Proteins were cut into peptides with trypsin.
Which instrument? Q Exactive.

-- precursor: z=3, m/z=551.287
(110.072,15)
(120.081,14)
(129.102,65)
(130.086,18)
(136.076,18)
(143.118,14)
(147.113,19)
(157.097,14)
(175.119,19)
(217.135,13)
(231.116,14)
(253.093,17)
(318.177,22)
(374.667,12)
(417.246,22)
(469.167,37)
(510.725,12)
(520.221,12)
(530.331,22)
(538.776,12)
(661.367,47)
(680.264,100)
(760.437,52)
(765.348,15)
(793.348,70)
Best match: DHTDPNIVVMLVGNK
Posterior probability: 0.99
Formula: C71H118N20O23S; Theoretical neutral mass: 1650.8399 Da; Cleavages seen: 10 of 14; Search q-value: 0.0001; Residues the ladder does not order: D1-H2, T3-D4, P5-N6, G13-N14
Assigned peaks: 680.26 b6, 793.35 b7, 129.10 y1-H2O, 760.44 y7, 661.37 y6, 469.17 b4, 318.18 y3, 417.25 y4, 530.33 y5, 147.11 y1, 130.09 y1-NH3, 253.09 b2, 765.35 a7, 110.07 immonium H, 231.12 VM internal, 157.10 VG internal